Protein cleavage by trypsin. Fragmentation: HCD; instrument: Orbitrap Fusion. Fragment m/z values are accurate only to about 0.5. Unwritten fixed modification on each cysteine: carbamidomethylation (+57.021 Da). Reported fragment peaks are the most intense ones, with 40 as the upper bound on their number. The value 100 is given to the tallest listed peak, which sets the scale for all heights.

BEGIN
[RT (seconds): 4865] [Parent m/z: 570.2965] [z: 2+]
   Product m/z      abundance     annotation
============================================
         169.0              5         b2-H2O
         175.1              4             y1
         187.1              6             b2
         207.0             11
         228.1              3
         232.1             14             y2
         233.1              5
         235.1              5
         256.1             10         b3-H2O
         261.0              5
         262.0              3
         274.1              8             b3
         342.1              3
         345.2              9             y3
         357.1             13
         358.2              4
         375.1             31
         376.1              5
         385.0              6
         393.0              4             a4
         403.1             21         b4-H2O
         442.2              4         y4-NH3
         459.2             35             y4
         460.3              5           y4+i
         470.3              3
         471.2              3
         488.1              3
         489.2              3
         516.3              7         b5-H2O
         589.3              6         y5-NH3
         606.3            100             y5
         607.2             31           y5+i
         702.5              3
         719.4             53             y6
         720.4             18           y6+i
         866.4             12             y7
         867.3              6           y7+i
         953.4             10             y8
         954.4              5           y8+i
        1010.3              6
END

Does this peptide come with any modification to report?
No.

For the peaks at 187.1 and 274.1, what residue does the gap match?
Gap: 87.0 | Match: serine (S) | Residue mass: 87.0

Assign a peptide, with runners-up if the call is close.
* EGSFLFNLGR (prob. 99%)

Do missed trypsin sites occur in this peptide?
Zero.

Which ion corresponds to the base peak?
Identity of m/z 606.3: y5 - the last 5 residues (FNLGR), charge 1+.